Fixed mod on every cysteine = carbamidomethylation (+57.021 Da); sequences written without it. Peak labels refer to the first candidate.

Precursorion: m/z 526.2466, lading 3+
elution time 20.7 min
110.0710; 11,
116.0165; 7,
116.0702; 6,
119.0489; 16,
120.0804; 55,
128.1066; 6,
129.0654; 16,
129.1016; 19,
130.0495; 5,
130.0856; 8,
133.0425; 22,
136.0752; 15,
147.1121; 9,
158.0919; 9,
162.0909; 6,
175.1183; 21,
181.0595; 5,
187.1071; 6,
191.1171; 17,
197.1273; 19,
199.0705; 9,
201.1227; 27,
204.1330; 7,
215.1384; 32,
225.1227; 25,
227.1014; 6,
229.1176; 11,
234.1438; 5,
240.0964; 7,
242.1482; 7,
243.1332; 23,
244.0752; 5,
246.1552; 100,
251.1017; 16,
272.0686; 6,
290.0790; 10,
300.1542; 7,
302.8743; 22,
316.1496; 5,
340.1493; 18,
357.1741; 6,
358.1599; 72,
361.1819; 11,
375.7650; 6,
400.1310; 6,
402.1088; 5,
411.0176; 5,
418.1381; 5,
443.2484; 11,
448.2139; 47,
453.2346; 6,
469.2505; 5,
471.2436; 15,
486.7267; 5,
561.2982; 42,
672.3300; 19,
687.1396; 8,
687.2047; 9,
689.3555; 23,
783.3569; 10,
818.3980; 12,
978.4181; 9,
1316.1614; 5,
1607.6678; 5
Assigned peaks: 175.12 y1 | 246.16 y2 | 361.18 y3 | 448.21 y4 | 561.30 y5 | 689.36 y6 | 818.40 y7 | 130.05 b1 | 243.13 b2 | 358.16 b3 | 471.24 b4 | 158.09 y1-NH3 | 672.33 y6-NH3 | 225.12 b2-H2O | 340.15 b3-H2O | 453.23 b4-H2O | 215.14 a2 | 443.25 a4 | 201.12 int. LS | 229.12 int. LD | 242.15 int. IQ | 272.07 int. CE-H2O | 290.08 int. CE | 316.15 int. LSD | 357.17 int. DIQ | 418.14 int. QCE | 133.04 imm(C(cam))
Leading candidate: [Acetyl]-SLDIQCEQLSDAR
Estimated confidence: confident
Alternatives: -
Mods: acetylation on the N-terminus; Precursor mass error: -1.2 ppm; Backbone bonds with an ion: 11 of 12; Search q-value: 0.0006; Protein match: Ribonuclease inhibitor (Rnh1, Q91VI7); Precursor neutral mass: 1575.718 Da; Order not fixed by the main ion series: Q5-C6

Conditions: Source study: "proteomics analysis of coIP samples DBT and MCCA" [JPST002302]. Biological source: Mus musculus. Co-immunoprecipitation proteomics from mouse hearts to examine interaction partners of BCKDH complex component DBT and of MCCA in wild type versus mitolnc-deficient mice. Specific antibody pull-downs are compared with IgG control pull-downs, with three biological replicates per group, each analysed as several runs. Conditions of this sample: genotype: wild type; treatment: IgG control pull-down. Proteins were cut into peptides with trypsin. The spectra come from Q Exactive, and fragmentation was by HCD.